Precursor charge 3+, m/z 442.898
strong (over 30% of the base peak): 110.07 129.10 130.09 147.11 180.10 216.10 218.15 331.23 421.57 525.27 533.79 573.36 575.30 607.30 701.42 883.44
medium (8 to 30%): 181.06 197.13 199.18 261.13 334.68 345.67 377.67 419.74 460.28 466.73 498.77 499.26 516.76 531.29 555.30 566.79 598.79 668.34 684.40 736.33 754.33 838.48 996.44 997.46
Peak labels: 147.11 -> y1+, 218.15 -> y2+, 331.23 -> y3+, 460.28 -> y4+, 573.36 -> y5+, 701.42 -> y6+, 838.48 -> y7+, 419.74 -> y7++, 533.79 -> y9++, 607.30 -> y10++, 261.13 -> b2+, 754.33 -> b6+, 377.67 -> b6++, 129.10 -> y1-H2O+, 130.09 -> y1-NH3+, 684.40 -> y6-NH3+, 525.27 -> y9-NH3++, 575.30 -> y10-CH4SO++, 598.79 -> y10-NH3++, 197.13 -> b2-CH4SO+, 421.57 -> parent-CH4SO+++, 110.07 -> immonium H
Potential peptides:
1) LM(ox)NNHQLELAK, probability 0.99
Modified residues: oxidation on M2
Matched intensity: 63%
Neutral mass: 1325.672 Da
Residues the ladder does not order: none

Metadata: Source organism: Homo sapiens. Digest: trypsin. Fragmentation by HCD.